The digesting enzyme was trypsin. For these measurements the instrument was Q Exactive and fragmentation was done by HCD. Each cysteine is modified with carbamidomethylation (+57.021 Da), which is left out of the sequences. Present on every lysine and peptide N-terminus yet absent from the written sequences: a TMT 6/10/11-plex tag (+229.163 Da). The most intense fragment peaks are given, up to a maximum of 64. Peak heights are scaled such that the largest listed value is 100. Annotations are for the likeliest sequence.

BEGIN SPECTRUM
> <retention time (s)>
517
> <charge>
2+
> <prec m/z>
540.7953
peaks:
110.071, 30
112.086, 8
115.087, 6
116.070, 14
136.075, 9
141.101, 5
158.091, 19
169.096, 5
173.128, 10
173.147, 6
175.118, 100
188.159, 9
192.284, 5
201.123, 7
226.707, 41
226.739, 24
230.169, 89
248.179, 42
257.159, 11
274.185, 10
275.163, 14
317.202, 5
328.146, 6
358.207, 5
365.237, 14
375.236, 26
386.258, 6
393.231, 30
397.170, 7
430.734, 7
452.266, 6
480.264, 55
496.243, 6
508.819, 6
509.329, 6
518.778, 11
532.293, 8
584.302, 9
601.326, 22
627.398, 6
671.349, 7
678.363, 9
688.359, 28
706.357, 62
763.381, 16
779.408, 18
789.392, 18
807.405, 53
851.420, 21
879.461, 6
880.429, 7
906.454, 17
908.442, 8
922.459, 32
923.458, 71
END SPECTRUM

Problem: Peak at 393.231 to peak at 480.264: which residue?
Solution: The observed gap, 87.033, agrees with the residue mass of serine (S), 87.032.

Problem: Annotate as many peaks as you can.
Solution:
175.118  y1 +R
274.185  y2 +V
375.236  y3 +T
601.326  y5 +PE
688.359  y6 +S
393.231  b1 +Y
480.264  b2 +S
706.357  b4 +PE
807.405  b5 +T
158.091  y1-NH3
257.159  y2-NH3
358.207  y3-NH3
584.302  y5-NH3
789.392  b5-H2O
365.237  a1
452.266  a2
678.363  a4
779.408  a5
173.128  int TV-CO
201.123  int TV
328.146  int PET
112.086  imm. R-NH3
136.075  imm. Y
230.169  tag ion

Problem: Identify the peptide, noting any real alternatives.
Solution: YSPETVR
Confidence in the match: 99%

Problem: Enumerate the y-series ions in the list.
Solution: y1, y2, y3, y5 and y6.